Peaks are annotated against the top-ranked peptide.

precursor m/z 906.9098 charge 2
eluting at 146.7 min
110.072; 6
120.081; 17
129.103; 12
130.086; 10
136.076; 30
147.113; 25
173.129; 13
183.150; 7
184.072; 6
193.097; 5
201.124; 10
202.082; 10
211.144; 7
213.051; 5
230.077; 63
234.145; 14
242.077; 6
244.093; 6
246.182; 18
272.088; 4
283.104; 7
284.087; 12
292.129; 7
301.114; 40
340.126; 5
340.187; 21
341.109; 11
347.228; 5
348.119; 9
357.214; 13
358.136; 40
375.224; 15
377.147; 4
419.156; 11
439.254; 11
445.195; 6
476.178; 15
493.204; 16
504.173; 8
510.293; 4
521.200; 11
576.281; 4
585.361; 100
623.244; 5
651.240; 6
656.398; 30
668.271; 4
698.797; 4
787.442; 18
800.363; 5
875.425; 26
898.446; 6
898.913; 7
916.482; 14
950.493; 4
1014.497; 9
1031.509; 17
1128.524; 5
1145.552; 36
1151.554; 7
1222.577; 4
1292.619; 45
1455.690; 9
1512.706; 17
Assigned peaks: 120.081 (immonium F) | 129.103 (y1-H2O) | 130.086 (y1-NH3) | 136.076 (immonium Y) | 147.113 (y1) | 183.150 (internal PI-CO) | 202.082 (a2) | 211.144 (internal PI) | 213.051 (b2-NH3) | 230.077 (b2) | 244.093 (internal DAG) | 246.182 (y2) | 283.104 (b3-H2O) | 284.087 (b3-NH3) | 292.129 (internal AGY) | 301.114 (b3) | 340.126 (b4-H2O) | 340.187 (internal PIE) | 341.109 (b4-NH3) | 357.214 (y3-H2O) | 358.136 (b4) | 375.224 (y3) | 377.147 (internal FND) | 439.254 (internal PIEV) | 493.204 (a5) | 504.173 (b5-NH3) | 521.200 (b5) | 585.361 (y5) | 651.240 (b6-NH3) | 656.398 (y6) | 668.271 (b6) | 787.442 (y7) | 916.482 (y8) | 1031.509 (y9) | 1128.524 (y10-NH3) | 1145.552 (y10) | 1292.619 (y11) | 1455.690 (y12) | 1512.706 (y13)
Suggested sequence: NDAGYFNDEMAPIEVK 99%
Precursor mass error: +0.8 ppm; Intensity explained: 79%; Bonds covered: 13 of 15; Source protein: 3-ketoacyl-CoA thiolase, mitochondrial (ACAA2, P42765); Residues: 194-209; Protein's organism: Homo sapiens

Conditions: The sample comes from Homo sapiens. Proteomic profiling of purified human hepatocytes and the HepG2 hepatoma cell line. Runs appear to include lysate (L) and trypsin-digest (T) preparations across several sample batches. Experimental condition: method: Q Exactive, LC-MS/MS. Which fragmentation method? HCD.